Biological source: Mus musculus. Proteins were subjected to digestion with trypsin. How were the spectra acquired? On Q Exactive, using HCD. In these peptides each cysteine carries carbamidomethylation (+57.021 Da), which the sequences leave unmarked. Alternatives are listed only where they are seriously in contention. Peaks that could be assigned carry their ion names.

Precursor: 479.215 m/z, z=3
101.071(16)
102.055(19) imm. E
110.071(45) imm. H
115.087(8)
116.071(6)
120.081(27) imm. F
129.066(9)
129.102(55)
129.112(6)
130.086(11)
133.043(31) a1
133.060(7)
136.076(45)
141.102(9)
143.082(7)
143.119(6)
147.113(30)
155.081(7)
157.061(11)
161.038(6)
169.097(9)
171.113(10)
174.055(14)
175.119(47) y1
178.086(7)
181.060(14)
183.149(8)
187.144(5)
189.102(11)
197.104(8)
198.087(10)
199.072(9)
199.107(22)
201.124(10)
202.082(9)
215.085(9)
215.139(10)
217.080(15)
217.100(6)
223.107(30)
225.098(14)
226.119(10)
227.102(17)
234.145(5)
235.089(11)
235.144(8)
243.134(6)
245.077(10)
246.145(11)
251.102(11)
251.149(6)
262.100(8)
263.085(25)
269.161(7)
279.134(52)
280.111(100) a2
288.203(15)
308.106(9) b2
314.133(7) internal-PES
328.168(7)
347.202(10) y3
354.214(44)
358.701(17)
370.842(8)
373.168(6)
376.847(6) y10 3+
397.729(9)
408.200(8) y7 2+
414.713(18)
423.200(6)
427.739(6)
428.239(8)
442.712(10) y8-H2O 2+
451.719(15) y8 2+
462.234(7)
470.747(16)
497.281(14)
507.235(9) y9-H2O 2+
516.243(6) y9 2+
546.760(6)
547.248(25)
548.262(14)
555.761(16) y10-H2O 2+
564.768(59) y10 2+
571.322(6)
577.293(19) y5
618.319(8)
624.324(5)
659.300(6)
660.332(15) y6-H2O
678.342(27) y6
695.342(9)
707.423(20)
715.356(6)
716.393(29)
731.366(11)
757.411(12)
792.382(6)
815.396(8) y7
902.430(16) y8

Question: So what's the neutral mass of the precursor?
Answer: Multiplying (m/z − 1.00728) by 3 gives a neutral mass of 1434.623 Da.

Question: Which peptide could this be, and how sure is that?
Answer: CFPESHTTEATR 99%